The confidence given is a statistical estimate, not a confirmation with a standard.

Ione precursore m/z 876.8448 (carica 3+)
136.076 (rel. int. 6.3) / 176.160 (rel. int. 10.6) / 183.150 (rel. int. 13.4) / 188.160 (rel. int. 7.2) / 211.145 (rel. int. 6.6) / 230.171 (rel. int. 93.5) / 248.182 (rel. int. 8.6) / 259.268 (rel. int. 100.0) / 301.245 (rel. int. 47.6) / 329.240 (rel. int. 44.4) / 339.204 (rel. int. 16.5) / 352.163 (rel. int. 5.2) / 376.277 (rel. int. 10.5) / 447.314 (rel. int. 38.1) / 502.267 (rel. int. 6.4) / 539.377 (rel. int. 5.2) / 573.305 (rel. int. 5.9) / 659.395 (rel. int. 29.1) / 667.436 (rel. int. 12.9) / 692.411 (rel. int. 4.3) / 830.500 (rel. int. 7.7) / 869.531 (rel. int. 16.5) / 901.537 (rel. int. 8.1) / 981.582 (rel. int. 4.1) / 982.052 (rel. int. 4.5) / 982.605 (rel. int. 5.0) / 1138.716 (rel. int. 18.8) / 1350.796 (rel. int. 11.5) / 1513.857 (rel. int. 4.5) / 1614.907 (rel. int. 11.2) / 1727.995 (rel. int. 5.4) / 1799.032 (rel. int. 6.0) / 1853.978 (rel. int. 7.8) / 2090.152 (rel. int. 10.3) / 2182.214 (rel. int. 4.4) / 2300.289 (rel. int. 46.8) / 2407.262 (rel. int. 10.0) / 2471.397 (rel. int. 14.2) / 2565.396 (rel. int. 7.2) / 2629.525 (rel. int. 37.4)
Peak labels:
mz,ion
136.08,imm(Y)
183.15,internal-PI-28
211.15,internal-PI
230.17,tag ion
301.25,a1
329.24,b1
339.20,internal-PIQ
376.28,y1
447.31,y2
502.27,internal-PIQY
539.38,b3
573.31,internal-PIQYA
659.40,y4
667.44,b4
692.41,internal-PDRLPL
830.50,b5
869.53,y6
901.54,b6
1138.72,y8
1350.80,y10
1513.86,y11
1614.91,y12
1728.00,y13
1799.03,y14
2090.15,y16
2182.21,b17
2300.29,y18
Candidates:
#1 (+229.16)-VPIQYALTYPDRLPLPDAK(+229.16) - 99%
Precursor error: +1.3 ppm | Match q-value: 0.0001 | Precursor neutral mass: 2627.513 Da

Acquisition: The sample derives from Bacillus subtilis PY79. The digest was prepared with trypsin. Data acquired on Orbitrap Fusion.